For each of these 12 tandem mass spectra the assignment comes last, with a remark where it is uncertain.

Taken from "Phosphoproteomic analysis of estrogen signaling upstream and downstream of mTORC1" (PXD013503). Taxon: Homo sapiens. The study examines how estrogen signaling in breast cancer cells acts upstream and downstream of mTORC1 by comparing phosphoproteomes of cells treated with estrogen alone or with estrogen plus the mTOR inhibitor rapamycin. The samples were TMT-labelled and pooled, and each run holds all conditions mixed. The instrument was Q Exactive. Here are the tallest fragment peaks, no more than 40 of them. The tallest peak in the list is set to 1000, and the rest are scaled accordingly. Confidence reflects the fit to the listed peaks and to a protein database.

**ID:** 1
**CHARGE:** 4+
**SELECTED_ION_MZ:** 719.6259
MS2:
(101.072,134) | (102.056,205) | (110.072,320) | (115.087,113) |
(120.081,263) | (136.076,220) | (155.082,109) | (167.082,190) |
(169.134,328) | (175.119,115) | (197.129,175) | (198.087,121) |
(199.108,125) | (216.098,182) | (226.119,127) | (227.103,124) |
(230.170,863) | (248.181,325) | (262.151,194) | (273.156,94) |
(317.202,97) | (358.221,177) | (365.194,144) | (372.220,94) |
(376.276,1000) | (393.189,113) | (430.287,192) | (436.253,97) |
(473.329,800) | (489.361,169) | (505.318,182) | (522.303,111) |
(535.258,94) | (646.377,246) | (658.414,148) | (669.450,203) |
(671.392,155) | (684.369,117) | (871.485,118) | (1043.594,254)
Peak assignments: none
Peptide call: no peptide assigned
Precursor neutral mass: 2874.474 Da

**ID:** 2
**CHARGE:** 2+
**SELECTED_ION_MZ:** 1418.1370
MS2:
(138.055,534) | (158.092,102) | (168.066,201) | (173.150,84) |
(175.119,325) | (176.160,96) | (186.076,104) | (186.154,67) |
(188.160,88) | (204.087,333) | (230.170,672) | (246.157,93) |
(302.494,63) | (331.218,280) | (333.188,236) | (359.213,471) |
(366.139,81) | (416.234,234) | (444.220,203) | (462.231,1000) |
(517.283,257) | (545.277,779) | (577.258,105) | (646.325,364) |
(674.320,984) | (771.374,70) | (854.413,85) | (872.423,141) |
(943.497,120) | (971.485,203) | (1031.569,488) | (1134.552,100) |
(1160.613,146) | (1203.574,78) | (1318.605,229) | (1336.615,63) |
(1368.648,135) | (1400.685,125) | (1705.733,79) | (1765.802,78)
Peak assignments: y1 +R at 175.119 | y2 +A at 246.157 | y3 +S at 333.188 | y4 +E at 462.231 | y5 +D at 577.258 | y7 +PK(tmt) at 1031.569 | y8 +E at 1160.613 | b1 +(tmt)-E at 359.213 | b2 +G at 416.234 | b3 +E at 545.277 | b4 +E at 674.320 | b5 +P at 771.374 | b6 +T at 872.423 | b7 +V at 971.485 | b8 +Y at 1134.552 | y1-NH3 at 158.092 | y4-H2O at 444.220 | y10-H2O at 1400.685 | y13-H3PO4 at 1765.802 | b6-H2O at 854.413 | b9-H3PO4 at 1203.574 | b10-H3PO4 at 1318.605 | b13-H3PO4 at 1705.733 | a1 at 331.218 | a3 at 517.283 | a4 at 646.325 | a7 at 943.497 | p-H3PO4 2+ at 1368.648 | intact tag at 230.170
Peptide call: (tmt)-EGEEPTVYS(ph)DEEEPK(tmt)DESAR with an M+1 precursor
Assignment confidence: confident, 99%
Intensity explained: 83% | Protein match: Membrane-associated progesterone receptor component 1 (PGRMC1, O00264) | Precursor neutral mass: 2834.259 Da (M+1 peak) | Order taken from the database: S9-E12, P14-K15

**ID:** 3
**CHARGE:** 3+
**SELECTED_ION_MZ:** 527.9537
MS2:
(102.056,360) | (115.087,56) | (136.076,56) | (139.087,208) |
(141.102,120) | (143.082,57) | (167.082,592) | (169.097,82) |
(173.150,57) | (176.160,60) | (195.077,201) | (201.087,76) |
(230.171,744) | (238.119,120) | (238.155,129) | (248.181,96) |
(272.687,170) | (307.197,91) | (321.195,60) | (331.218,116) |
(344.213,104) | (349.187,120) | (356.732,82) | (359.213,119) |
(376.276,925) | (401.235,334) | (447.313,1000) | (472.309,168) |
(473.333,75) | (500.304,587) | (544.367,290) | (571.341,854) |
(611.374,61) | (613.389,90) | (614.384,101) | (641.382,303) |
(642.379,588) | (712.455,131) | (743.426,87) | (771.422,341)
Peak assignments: y1 +K(tmt) at 376.276 | y2 +A at 447.313 | y3 +P at 544.367 | y3 2+ at 272.687 | b1 +(tmt)-N at 344.213 | b2 +G at 401.235 | b3 +V at 500.304 | b4 +A at 571.341 | b5 +A at 642.379 | b6 +E at 771.422 | y4-H3PO4 at 613.389 | y4-H3PO4 2+ at 307.197 | y5-H3PO4 at 712.455 | y5-H3PO4 2+ at 356.732 | a3 at 472.309 | a5 at 614.384 | a6 at 743.426 | internal AA-CO at 115.087 | internal PA-CO at 141.102 | internal AA at 143.082 | internal PA at 169.097 | internal AE at 201.087 | imm(E) at 102.056 | intact tag at 230.171
Peptide call: (tmt)-NGVAAEVS(ph)PAK(tmt) with an M+1 precursor
Assignment confidence: confident, 99%
Intensity explained: 76% | Protein match: HIRA-interacting protein 3 (HIRIP3, Q9BW71) | Precursor neutral mass: 1580.839 Da (M+1 peak) | Order taken from the database: V7-S8

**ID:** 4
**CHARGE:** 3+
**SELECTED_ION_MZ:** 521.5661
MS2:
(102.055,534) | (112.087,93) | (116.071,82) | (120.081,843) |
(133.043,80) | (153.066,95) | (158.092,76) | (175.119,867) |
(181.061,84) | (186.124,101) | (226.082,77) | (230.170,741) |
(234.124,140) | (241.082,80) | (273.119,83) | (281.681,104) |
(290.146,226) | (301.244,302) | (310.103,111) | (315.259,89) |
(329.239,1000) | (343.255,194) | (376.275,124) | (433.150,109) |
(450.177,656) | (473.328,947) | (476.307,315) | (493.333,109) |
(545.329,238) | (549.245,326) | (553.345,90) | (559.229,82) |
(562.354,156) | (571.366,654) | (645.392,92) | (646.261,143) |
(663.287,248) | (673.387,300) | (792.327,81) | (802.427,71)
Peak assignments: y1 +R at 175.119 | y2 +D at 290.146 | y3 +C(cam) at 450.177 | y4 +V at 549.245 | y5 +N at 663.287 | y6 +E at 792.327 | b1 +(tmt)-V at 329.239 | b2 +F at 476.307 | y1-NH3 at 158.092 | y2-NH3 at 273.119 | y3-NH3 at 433.150 | y5-NH3 at 646.261 | b3-H3PO4 at 545.329 | b4-H3PO4 at 673.387 | b5-H3PO4 at 802.427 | a1 at 301.244 | imm(E) at 102.055 | imm(R-NH3) at 112.087 | imm(F) at 120.081 | imm(C(cam)) at 133.043 | intact tag at 230.170
Peptide call: (tmt)-VFS(ph)QENVC(cam)DR
Assignment confidence: confident, 99%
Precursor mass error: -2.2 ppm | Intensity explained: 68% | Protein match: CRACD-like protein (CRACDL, Q6NV74) | Precursor neutral mass: 1561.676 Da | Order taken from the database: S3-Q4

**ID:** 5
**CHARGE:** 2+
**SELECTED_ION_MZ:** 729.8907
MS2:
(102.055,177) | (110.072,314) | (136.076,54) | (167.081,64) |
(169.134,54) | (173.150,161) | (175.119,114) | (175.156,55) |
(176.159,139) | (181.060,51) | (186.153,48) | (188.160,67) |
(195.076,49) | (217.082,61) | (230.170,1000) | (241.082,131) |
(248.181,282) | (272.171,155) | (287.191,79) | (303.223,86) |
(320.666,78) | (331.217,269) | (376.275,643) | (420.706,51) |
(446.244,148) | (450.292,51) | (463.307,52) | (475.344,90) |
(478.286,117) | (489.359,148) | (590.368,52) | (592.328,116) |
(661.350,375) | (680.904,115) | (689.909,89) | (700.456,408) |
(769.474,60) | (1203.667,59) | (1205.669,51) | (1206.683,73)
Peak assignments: y1 +K(tmt) at 376.275 | y2 +L at 489.359 | y4 +PN at 700.456 | b1 +(tmt)-T at 331.217 | b2 +F at 478.286 | b3 +N at 592.328 | y5-H3PO4 at 769.474 | b4-H3PO4 at 661.350 | a1 at 303.223 | a2 at 450.292 | p-H3PO4 2+ at 680.904 | intact tag at 230.170
Peptide call: (tmt)-TFNS(ph)PNLK(tmt)
Assignment confidence: confident, 99%
Precursor mass error: -1.2 ppm | Intensity explained: 55% | Protein match: Roundabout homolog 1 (ROBO1, Q9Y6N7) | Precursor neutral mass: 1457.767 Da | Order taken from the database: P5-N6

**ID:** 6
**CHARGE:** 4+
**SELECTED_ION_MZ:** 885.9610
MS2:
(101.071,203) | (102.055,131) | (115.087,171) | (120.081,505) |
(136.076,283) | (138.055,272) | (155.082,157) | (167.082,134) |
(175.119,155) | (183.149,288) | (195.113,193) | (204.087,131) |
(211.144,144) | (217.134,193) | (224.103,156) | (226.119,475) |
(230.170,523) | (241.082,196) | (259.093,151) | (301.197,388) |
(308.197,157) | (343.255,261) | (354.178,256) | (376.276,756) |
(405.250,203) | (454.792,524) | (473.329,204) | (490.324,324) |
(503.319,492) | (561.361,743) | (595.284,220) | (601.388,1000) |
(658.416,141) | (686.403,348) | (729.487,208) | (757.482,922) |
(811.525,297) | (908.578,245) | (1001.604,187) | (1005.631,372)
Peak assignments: none
Peptide call: no peptide assigned
Precursor neutral mass: 3539.815 Da

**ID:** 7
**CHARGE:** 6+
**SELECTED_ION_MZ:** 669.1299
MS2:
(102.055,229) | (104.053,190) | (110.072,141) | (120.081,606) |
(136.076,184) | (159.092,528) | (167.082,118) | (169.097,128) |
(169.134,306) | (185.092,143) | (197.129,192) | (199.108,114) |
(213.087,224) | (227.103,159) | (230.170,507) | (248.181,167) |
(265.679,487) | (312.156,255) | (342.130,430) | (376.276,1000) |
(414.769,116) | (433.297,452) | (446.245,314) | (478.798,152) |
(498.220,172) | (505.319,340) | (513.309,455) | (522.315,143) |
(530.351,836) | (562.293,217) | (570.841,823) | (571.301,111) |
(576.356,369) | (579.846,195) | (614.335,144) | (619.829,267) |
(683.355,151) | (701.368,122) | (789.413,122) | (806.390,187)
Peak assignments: none
Peptide call: no peptide assigned
Precursor neutral mass: 4008.736 Da

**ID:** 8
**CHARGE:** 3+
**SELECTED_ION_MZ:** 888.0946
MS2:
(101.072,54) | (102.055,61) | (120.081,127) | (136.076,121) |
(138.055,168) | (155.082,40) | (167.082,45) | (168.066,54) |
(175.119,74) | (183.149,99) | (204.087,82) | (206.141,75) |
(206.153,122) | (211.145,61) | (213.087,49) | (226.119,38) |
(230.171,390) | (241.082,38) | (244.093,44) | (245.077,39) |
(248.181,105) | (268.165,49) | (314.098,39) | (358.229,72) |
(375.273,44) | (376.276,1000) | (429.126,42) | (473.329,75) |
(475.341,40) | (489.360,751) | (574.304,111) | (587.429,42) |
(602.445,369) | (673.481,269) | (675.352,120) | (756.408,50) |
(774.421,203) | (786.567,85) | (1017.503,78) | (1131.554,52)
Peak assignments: none
Peptide call: unidentified
Precursor neutral mass: 2661.262 Da

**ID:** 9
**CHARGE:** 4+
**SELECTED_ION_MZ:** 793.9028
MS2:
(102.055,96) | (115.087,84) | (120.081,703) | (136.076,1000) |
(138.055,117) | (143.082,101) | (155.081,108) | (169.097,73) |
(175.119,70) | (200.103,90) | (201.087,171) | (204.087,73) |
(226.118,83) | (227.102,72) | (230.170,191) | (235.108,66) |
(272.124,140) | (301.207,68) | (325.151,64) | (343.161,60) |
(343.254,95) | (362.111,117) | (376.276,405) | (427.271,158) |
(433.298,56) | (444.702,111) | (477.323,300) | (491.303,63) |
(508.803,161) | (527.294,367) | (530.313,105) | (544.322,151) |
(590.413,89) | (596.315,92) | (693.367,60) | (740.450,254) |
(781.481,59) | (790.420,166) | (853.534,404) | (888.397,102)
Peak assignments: none
Peptide call: unidentified
Precursor neutral mass: 3171.582 Da

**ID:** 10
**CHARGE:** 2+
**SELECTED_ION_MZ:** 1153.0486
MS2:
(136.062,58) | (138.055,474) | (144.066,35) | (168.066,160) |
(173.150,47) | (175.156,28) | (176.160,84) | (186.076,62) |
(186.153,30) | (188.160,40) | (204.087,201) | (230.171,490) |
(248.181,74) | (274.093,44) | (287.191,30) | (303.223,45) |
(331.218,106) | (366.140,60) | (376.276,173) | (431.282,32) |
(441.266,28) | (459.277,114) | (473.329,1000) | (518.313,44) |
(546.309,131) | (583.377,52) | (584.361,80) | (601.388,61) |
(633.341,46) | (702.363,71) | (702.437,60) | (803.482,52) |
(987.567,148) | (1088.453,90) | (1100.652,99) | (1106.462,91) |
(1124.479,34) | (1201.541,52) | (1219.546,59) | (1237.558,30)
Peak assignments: none
Peptide call: unknown
Precursor neutral mass: 2304.083 Da

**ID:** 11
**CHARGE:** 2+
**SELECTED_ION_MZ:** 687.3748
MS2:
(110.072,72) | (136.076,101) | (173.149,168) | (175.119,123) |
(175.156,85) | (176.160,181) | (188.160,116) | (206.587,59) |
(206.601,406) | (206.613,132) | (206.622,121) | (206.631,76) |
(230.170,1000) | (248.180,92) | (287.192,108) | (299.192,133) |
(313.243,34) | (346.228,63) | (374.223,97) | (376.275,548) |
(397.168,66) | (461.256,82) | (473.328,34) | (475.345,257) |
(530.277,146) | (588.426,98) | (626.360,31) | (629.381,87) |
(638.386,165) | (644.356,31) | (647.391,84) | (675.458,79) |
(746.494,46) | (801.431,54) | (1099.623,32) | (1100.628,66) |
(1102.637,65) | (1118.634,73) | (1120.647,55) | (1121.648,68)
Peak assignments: y1 +K(tmt) at 376.275 | y2 +V at 475.345 | y3 +I at 588.426 | y4 +S at 675.458 | y5 +A at 746.494 | b1 +(tmt)-G at 287.192 | b2 +S at 374.223 | b3 +S at 461.256 | b4-H3PO4 at 530.277 | b7-H3PO4 at 801.431 | a2 at 346.228 | p-H3PO4 2+ at 638.386 | intact tag at 230.170
Peptide call: (tmt)-GSSS(ph)ASIVK(tmt)
Assignment confidence: probable, 95%
Precursor mass error: -1.3 ppm | Intensity explained: 51% | Protein match: Desmoglein-2 (DSG2, Q14126) | Precursor neutral mass: 1372.735 Da | Order taken from the database: none

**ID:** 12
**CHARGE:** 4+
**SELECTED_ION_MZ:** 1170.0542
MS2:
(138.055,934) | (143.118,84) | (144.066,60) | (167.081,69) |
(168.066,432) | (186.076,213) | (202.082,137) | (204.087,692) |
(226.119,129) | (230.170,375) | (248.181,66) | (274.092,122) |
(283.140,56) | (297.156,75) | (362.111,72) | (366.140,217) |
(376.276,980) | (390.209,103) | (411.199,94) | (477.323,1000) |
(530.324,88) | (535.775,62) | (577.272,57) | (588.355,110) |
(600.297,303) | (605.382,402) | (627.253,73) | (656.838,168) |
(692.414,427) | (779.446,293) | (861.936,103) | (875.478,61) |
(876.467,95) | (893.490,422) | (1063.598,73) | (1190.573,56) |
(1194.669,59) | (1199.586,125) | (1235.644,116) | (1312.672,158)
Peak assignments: none
Peptide call: not identified
Precursor neutral mass: 4676.188 Da